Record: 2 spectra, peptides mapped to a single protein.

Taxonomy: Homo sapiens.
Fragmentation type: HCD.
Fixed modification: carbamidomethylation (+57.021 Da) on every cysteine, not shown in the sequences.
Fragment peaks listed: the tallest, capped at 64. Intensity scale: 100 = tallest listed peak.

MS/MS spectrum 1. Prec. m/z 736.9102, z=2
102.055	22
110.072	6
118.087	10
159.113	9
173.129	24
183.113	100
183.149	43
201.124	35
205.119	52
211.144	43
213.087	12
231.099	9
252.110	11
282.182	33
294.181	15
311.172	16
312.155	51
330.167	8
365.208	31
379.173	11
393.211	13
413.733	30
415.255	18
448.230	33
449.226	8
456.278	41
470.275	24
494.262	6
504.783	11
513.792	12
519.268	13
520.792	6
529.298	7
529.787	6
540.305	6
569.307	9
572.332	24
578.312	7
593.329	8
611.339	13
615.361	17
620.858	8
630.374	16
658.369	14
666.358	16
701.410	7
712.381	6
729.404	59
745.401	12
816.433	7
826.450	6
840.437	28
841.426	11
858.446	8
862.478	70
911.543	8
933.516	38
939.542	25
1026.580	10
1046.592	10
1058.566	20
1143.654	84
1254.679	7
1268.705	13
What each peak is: y1 +V = 118.09, y2 +S = 205.12, y4 +PI = 415.26, y5 +N = 529.30, y6 +H = 666.36, y8 +PV = 862.48, y9 +A = 933.52, y10 +L = 1046.59, y11 +P = 1143.65, y11(2+) = 572.33, b2 +VT = 201.12, b3 +Q(+0.98) = 330.17, b5 +PL = 540.31, b6 +A = 611.34, b10 = 1058.57, b10(2+) = 529.79, b11(2+) +P = 578.31, b12 +I = 1268.71, y12-18 = 1254.68, b2-18 = 183.11, b3-18 = 312.16, b6-18 = 593.33, b11-18(2+) = 569.31, a2 = 173.13, int. PL-28 = 183.15, int. PL = 211.14, int. TQ(+0.98)-18 = 213.09, int. TQ(+0.98) = 231.10, int. HN = 252.11, int. PLA = 282.18, int. PVHN = 448.23, int. PLAPVH = 615.36, int. PVHNPI = 658.37, imm H = 110.07
Plausible peptides:
  VTQ(+0.98)PLAPVHNPISV	0.99

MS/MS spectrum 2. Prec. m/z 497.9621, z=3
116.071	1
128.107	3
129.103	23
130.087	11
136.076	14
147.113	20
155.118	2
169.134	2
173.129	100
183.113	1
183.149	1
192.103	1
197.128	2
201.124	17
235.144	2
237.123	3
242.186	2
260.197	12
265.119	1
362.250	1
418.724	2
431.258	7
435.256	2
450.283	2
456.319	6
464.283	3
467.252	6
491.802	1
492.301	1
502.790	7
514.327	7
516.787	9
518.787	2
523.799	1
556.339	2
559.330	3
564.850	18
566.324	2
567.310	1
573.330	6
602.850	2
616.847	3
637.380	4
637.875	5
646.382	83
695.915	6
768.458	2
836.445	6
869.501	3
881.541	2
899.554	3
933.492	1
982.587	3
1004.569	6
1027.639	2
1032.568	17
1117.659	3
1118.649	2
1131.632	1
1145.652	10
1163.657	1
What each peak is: y1 +K = 147.11, y2 +L = 260.20, y4 +PV = 456.32, y8 = 899.55, y8(2+) = 450.28, y9 +K = 1027.64, y9(2+) = 514.33, y10(2+) +T = 564.85, y11(2+) +Y = 646.38, y11(3+) = 431.26, y12(2+) +V = 695.92, y12(3+) = 464.28, b2 +TV = 201.12, b9(2+) = 518.79, b10(2+) +P = 567.31, b11(2+) +V = 616.85, y1-18 = 129.10, y1-17 = 130.09, y2-18 = 242.19, y10-17(2+) = 556.34, y11-18(2+) = 637.38, y11-17(2+) = 637.88, b2-18 = 183.11, a2 = 173.13, int. PV-28 = 169.13, int. PV = 197.13, int. YT-28 = 237.12, int. YT = 265.12, imm Y = 136.08
Plausible peptides:
  TVYTKGRVMPVLK	0.99

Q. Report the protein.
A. Beta-casein (CSN2, P05814).

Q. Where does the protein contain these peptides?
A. TVYTKGRVMPVLK (107-119), VTQPLAPVHNPISV (213-226).

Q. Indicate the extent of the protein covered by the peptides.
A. covered=27; length=226 residues; coverage=12%